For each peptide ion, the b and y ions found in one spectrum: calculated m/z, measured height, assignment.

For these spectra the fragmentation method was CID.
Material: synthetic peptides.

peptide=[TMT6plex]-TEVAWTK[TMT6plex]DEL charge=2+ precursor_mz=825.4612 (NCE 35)
331.218 / 4 (b_1); 460.260 / 21 (b_2); 546.300 / 1 (y_7^2)
559.329 / 15 (b_3); 630.366 / 17 (b_4); 637.879 / 8 (b_7^2)
660.356 / 1 (y_9^2); 695.393 / 100 (b_8^2); 733.429 / 8 (y_4)
759.914 / 41 (b_9^2); 816.445 / 19 (b_5); 834.477 / 10 (y_5)
917.493 / 4 (b_6); 1020.556 / 15 (y_6); 1091.593 / 19 (y_7)
1190.662 / 12 (y_8); 1319.704 / 5 (y_9)

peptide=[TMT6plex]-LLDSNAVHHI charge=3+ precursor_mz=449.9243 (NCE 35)
132.102 / 3 (y_1); 203.614 / 6 (y_3^2); 253.148 / 14 (y_4^2)
269.161 / 26 (y_2); 288.666 / 19 (y_5^2); 343.254 / 19 (b_1)
345.688 / 11 (y_6^2); 389.204 / 99 (y_7^2); 406.220 / 100 (y_3)
456.338 / 17 (b_2); 505.288 / 81 (y_4); 540.306 / 27 (b_8^2)
571.365 / 86 (b_3); 576.325 / 37 (y_5); 608.835 / 71 (b_9^2)
658.397 / 31 (b_4); 690.368 / 7 (y_6); 772.440 / 33 (b_5)
777.400 / 3 (y_7); 843.477 / 23 (b_6); 942.546 / 1 (b_7)

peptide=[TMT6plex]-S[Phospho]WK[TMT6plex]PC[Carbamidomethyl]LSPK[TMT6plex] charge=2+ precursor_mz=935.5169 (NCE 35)
376.276 / 35 (y_1); 397.169 / 6 (b_1); 465.768 / 2 (y_6^2)
473.328 / 100 (y_2); 519.283 / 2 (b_4^2); 560.361 / 27 (y_3)
583.248 / 2 (b_2); 644.397 / 4 (y_7^2); 655.840 / 2 (b_6^2)
673.445 / 12 (y_4); 699.356 / 3 (b_7^2); 737.436 / 44 (y_8^2)
747.883 / 76 (b_8^2); 833.475 / 8 (y_5); 940.506 / 3 (b_3)
1037.559 / 2 (b_4); 1197.589 / 3 (b_5); 1287.786 / 14 (y_7)
1310.673 / 9 (b_6); 1397.705 / 6 (b_7); 1473.865 / 15 (y_8)
1494.758 / 4 (b_8)

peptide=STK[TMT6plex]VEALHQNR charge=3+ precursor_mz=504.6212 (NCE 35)
175.119 / 41 (y_1); 189.087 / 4 (b_2); 209.114 / 4 (y_3^2)
273.676 / 2 (b_3^2); 277.643 / 44 (y_4^2); 289.162 / 18 (y_2)
323.210 / 6 (b_4^2); 334.185 / 20 (y_5^2); 369.704 / 54 (y_6^2)
387.732 / 12 (b_5^2); 417.220 / 69 (y_3); 423.250 / 21 (b_6^2)
434.225 / 18 (y_7^2); 479.792 / 35 (b_7^2); 483.759 / 86 (y_8^2)
546.345 / 51 (b_3); 548.322 / 48 (b_8^2); 554.279 / 100 (y_4)
612.351 / 28 (b_9^2); 645.413 / 21 (b_4); 662.388 / 31 (y_9^2)
667.363 / 40 (y_5); 669.372 / 68 (b_10^2); 712.912 / 4 (y_10^2)
738.401 / 74 (y_6); 774.456 / 19 (b_5); 845.493 / 19 (b_6)
867.443 / 26 (y_7); 958.577 / 18 (b_7); 966.512 / 4 (y_8)